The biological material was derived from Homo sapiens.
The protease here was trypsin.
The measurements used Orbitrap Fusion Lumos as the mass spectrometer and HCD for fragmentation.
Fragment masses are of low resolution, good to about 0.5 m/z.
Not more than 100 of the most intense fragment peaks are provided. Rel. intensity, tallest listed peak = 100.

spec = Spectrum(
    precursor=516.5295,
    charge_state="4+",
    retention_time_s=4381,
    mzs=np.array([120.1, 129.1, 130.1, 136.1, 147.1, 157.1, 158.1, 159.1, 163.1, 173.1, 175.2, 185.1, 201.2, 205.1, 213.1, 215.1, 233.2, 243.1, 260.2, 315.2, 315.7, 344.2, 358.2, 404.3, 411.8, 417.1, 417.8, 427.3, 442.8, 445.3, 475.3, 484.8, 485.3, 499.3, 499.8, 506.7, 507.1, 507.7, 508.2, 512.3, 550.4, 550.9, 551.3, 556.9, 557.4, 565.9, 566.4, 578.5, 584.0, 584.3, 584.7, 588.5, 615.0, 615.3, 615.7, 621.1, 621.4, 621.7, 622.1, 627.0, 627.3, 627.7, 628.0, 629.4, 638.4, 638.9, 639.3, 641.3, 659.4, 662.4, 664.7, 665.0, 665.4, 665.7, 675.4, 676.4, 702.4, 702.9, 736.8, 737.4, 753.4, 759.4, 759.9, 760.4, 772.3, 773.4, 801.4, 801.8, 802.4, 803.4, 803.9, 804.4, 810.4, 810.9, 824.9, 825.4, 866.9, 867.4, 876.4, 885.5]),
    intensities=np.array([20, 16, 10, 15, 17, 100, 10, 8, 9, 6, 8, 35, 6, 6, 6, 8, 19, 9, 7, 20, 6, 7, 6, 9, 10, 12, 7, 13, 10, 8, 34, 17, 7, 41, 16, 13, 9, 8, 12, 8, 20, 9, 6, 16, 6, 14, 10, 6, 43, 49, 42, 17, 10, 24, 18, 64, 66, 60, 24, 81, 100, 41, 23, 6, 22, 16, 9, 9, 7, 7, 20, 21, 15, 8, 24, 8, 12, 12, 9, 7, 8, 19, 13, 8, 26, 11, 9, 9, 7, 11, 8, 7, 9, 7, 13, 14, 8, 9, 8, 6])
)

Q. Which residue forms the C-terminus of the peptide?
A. K, that is, lysine.

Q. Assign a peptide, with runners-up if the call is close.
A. ALETMNKYDLSGRPLNIK
Est. probability: 0.99

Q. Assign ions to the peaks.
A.
147.1 y1
260.2 y2
584.3 y5
499.3 y9^2
556.9 y10^2
638.4 y11^2
702.4 y12^2
759.4 y13^2
824.9 y14^2
627.3 y16^3
185.1 b2
662.4 b12^2
129.1 y1-18
243.1 y2-17
566.4 y5-18
157.1 a2
136.1 immonium Y